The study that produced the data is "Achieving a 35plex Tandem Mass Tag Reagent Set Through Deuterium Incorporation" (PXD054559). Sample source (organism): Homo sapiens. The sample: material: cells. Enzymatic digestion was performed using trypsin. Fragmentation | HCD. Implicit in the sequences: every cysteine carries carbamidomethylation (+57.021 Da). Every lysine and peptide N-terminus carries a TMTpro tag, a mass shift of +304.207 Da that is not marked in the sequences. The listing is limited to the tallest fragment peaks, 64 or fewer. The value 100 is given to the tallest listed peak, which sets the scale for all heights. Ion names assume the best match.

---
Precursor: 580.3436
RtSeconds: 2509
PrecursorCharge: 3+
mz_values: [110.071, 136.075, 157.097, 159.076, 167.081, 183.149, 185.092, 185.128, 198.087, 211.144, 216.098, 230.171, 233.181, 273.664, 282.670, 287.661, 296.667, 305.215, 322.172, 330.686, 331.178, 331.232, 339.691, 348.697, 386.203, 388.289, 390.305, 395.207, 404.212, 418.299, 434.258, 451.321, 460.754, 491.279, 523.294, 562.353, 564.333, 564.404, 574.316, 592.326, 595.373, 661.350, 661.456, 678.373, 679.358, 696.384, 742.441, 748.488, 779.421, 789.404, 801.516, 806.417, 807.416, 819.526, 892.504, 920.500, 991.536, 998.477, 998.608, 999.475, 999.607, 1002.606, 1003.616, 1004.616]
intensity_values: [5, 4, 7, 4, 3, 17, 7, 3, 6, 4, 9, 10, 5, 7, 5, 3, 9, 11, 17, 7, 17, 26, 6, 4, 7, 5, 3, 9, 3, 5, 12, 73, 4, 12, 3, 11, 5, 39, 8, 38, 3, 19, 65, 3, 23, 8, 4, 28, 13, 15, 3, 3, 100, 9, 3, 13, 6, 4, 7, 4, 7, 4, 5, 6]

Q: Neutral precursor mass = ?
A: 1738.009 Da; that is (m/z − 1.00728) times 3.

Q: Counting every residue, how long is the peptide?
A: Residue count: 11.

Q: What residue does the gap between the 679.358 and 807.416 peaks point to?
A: The difference is 128.058, which corresponds to glutamine (Q), residue mass 128.059.

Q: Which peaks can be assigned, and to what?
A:
- int SP-CO, 157.097
- int GT, 159.076
- int SP-H2O, 167.081
- int PL-CO, 183.149
- int SP, 185.092
- int LA, 185.128
- int SQ-H2O, 198.087
- int PL, 211.144
- int SQ, 216.098
- tag ion, 305.215
- y3(2+), 331.232
- b1, 434.258
- y1, 451.321
- b2, 491.279
- a3, 564.333
- y2, 564.404
- b3-H2O, 574.316
- b3, 592.326
- b4-H2O, 661.350
- y3, 661.456
- b4, 679.358
- y4, 748.488
- a5, 779.421
- b5-H2O, 789.404
- y5-H2O, 801.516
- b5, 807.416
- y5, 819.526
- a6, 892.504
- b6, 920.500
- b7, 991.536

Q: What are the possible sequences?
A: {"EGTSQLASPLK": "near certain"}

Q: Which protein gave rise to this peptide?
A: 1-phosphatidylinositol 4,5-bisphosphate phosphodiesterase eta-1 (PLCH1, Q4KWH8), residues 1379 to 1389.